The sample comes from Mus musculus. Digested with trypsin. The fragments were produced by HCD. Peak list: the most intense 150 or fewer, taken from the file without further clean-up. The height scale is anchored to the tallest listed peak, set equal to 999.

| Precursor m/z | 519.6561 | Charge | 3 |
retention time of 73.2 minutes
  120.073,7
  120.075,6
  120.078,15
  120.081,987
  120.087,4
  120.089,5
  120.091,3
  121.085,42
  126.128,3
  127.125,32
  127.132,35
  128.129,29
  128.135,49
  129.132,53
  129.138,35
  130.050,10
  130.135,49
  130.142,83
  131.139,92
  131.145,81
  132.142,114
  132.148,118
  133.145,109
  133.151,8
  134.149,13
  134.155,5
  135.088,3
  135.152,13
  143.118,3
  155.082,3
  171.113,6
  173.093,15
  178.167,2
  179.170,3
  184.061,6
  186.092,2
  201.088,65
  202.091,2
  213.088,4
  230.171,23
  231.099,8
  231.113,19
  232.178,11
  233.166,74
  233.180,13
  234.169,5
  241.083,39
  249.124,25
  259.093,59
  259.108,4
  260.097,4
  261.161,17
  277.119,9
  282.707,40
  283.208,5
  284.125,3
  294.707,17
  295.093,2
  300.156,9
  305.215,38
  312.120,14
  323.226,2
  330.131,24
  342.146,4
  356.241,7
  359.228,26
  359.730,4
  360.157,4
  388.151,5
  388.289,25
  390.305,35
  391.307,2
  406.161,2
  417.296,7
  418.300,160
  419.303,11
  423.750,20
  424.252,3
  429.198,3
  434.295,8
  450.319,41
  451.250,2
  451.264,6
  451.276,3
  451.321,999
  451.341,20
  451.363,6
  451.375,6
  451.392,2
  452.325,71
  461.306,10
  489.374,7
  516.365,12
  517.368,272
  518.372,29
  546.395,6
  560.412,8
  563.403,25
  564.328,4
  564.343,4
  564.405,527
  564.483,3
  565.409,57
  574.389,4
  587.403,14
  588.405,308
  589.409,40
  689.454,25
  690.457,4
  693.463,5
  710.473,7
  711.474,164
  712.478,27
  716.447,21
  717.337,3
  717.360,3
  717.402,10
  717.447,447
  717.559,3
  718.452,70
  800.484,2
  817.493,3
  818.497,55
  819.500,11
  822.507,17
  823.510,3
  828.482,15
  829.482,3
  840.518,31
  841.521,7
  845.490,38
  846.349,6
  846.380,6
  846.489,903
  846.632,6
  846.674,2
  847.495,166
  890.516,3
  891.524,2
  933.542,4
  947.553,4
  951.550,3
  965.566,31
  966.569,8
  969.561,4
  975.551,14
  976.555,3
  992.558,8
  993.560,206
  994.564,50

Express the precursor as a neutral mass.
The expression (m/z − 1.00728) × 3 evaluates to 1555.946 Da.

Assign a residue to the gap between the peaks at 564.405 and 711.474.
Measured gap 147.069 versus residue mass 147.068: a match to phenylalanine (F).

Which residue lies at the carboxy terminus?
Lysine, i.e. K.

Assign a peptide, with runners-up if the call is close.
(tmtpro)-IVAEEFLK(tmtpro) - 99%

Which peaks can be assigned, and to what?
imm F at 120.081, tag reporter at 126.128, tag reporter at 127.125, tag reporter at 127.132, tag reporter at 128.129, tag reporter at 128.135, tag reporter at 129.132, tag reporter at 129.138, tag reporter at 130.135, tag reporter at 130.142, tag reporter at 131.139, tag reporter at 131.145, tag reporter at 132.142, tag reporter at 132.148, tag reporter at 133.145, tag reporter at 133.151, tag reporter at 134.149, tag reporter at 134.155, tag reporter at 135.152, internal VA-CO at 143.118, internal VA at 171.113, internal AE-CO at 173.093, internal AE at 201.088, internal AE+i at 202.091, internal EE-CO at 231.099, internal FL-CO at 233.166, internal FL-CO+i at 234.169, internal EE-H2O at 241.083, internal EF-CO at 249.124, internal EE at 259.093, internal EF-H2O at 259.108, internal EE+i at 260.097, internal FL at 261.161, internal EF at 277.119, y2(2+) at 282.707, y2(2+)+i at 283.208, internal VAE at 300.156, whole tag at 305.215, internal AEE-H2O at 312.120, internal AEE at 330.131, y3(2+) at 356.241, internal EEF-H2O at 388.151, a1 at 390.305, a1+i at 391.307, internal EEF at 406.161, b1 at 418.300, b1+i at 419.303, internal VAEE at 429.198, y1-NH3 at 434.295, y1 at 451.321, a2 at 489.374, b2 at 517.368, b2+i at 518.372, y2-H2O at 546.395, a3 at 560.412, y2 at 564.405, y2+i at 565.409, b3 at 588.405, b3+i at 589.409, a4 at 689.454, a4+i at 690.457, y3-H2O at 693.463, y3 at 711.474, y3+i at 712.478, b4 at 717.447, b4+i at 718.452, a5 at 818.497, a5+i at 819.500, y4-H2O at 822.507, y4-H2O+i at 823.510, b5-H2O at 828.482, b5-H2O+i at 829.482, y4 at 840.518, y4+i at 841.521, b5 at 846.489, b5+i at 847.495, y5-H2O at 951.550, a6 at 965.566, a6+i at 966.569, y5 at 969.561, b6-H2O at 975.551, b6-H2O+i at 976.555, b6 at 993.560, b6+i at 994.564

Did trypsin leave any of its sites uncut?
There are none.

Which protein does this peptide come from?
Actin-related protein 2/3 complex subunit 4 (Arpc4, P59999), residues 159 to 166.